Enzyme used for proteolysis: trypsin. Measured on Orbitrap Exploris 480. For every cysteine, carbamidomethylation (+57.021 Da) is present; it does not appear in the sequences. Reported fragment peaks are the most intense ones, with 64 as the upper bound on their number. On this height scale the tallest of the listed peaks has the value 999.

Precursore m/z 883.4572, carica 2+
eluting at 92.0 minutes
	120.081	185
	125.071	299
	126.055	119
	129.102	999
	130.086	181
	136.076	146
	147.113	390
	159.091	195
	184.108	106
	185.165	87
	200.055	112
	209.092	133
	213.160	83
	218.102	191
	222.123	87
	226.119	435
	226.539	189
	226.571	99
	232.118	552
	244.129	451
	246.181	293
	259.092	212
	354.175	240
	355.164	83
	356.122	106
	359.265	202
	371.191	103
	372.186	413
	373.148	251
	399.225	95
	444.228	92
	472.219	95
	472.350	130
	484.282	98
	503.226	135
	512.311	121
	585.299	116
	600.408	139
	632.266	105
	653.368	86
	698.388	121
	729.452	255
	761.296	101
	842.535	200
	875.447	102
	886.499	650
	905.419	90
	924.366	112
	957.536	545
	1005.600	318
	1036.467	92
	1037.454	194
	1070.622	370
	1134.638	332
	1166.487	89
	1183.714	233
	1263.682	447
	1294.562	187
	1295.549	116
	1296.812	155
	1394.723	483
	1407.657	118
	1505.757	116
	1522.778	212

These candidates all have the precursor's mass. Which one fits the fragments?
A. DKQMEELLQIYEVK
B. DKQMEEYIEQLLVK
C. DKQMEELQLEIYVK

B
b and y ions matched in the spectrum: 11 for A, 20 for B and 11 for C.

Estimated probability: 99%
Annotated peaks: 129.102 (y1-H2O), 1394.723 (y11), 244.129 (b2), 1263.682 (y10), 226.119 (b2-H2O), 372.186 (b3), 147.113 (y1), 1134.638 (y9), 1005.600 (y8), 246.181 (y2), 729.452 (y6), 354.175 (b3-H2O), 1522.778 (y12), 259.092 (int. EE), 359.265 (y3), 842.535 (y7), 1037.454 (b8), 1294.562 (b10), 130.086 (y1-NH3), 136.076 (imm(Y)), 600.408 (y5), 503.226 (b4), 472.350 (y4), 1407.657 (b11), 1505.757 (y12-NH3), 924.366 (b7), 632.266 (b5), 371.191 (int. IEQ), 185.165 (int. LV-CO), 213.160 (int. LV), 355.164 (b3-NH3)